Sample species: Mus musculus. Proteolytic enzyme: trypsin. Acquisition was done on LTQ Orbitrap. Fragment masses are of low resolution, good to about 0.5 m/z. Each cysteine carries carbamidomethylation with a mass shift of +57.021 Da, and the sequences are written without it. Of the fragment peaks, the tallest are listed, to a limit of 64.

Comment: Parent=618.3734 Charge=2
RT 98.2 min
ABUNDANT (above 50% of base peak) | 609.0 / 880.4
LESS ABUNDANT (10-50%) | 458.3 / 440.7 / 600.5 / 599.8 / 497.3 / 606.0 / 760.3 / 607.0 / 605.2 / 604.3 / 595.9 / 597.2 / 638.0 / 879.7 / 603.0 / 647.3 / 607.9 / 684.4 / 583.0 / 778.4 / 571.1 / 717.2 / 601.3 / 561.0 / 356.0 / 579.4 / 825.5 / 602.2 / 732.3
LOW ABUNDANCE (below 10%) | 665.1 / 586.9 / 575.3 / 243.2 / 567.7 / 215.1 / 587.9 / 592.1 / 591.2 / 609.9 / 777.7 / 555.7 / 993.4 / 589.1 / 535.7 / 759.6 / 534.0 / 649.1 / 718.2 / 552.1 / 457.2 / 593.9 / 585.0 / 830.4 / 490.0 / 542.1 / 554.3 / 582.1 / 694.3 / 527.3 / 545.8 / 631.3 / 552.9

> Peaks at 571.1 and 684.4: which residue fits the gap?
Gap of 113.3 observed, consistent with residue mass 113.1 for leucine or isoleucine (L/I).

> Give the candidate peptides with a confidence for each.
  ELLPVLISAM[Oxidation]K[Label:13C(6)] (almost certain)

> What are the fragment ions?
609.0  parent-H2O++
880.4  y8
458.3  y4
440.7  y8++
497.3  y9++
647.3  b6-H2O
684.4  y6
778.4  b7
571.1  y5
356.0  b3
243.2  b2
215.1  a2
993.4  y9
552.1  b5

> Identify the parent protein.
Vinculin (Vcl, Q64727), residues 200 to 210.

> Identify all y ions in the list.
y4, y5, y6, y8 and y9.

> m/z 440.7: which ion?
m/z 440.7 represents y8++, namely the last 8 residues (PVLISAMK), charge 2+.

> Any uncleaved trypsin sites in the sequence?
No missed sites.